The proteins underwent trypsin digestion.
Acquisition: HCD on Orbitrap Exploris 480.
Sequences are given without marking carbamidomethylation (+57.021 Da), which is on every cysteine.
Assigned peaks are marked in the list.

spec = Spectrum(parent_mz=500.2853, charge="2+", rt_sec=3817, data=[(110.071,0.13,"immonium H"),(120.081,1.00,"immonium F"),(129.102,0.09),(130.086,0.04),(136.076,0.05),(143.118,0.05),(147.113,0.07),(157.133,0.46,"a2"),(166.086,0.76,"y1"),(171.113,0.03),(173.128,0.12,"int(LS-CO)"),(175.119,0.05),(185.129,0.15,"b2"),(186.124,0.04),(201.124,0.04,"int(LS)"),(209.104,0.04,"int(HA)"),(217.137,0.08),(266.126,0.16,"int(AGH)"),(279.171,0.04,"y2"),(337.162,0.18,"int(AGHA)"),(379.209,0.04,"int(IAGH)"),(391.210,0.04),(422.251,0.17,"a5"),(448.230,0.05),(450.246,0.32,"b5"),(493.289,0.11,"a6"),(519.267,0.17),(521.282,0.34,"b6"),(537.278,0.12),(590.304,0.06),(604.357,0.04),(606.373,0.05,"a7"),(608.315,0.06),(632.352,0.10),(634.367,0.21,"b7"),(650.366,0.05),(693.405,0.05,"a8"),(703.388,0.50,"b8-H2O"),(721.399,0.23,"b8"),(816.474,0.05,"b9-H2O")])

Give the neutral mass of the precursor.
First m/z − 1.00728, then × 2: 998.556 Da.

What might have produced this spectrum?
AIAGHALSIF (confidence 99%)

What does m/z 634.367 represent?
What appears at m/z 634.367 is b7, namely the first 7 residues (AIAGHAL), charge 1+.